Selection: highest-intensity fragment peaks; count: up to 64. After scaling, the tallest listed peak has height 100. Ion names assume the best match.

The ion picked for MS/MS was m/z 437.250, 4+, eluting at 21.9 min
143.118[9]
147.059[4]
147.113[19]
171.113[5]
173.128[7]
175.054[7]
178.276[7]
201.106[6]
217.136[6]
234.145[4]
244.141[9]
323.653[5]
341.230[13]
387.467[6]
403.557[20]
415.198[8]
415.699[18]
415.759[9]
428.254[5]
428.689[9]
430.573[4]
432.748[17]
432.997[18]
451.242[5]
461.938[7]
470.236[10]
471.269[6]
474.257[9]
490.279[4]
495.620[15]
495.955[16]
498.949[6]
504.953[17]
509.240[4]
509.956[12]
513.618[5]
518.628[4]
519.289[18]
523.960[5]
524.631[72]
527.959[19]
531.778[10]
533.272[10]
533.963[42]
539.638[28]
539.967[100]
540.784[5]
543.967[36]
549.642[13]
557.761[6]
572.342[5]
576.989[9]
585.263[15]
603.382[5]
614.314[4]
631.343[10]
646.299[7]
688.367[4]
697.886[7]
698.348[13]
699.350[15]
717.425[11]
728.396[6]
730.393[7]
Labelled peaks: 143.12 a2, 147.11 y1, 171.11 b2, 234.15 y2, 341.23 b6++, 428.25 b11+++, 432.75 parent-H2O++++, 433.00 parent-NH3++++, 471.27 b12+++, 504.95 b13+++, 533.27 y9++, 533.96 b14+++, 549.64 y14+++, 697.89 b12-NH3++, 730.39 y12-NH3++
Sequences that fit:
- VAVRVRPFNSRETSK: 95%
PTMs: none
Molecular formula: C75H128N26O22
Calculated monoisotopic mass: 1744.9696 Da
Cleavages seen: 7 of 14
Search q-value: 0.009
Precursor neutral mass: 1744.971 Da
Stretches of unproven order: V3-R6, P7-R11

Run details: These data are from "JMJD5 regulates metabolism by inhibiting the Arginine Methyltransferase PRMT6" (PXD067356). The study's record names Homo sapiens and Mus musculus. Sample details: genotype: JMJD5 catalytically dead mutant. The proteins had been digested by trypsin. Which instrument and fragmentation? Orbitrap Fusion Lumos and HCD.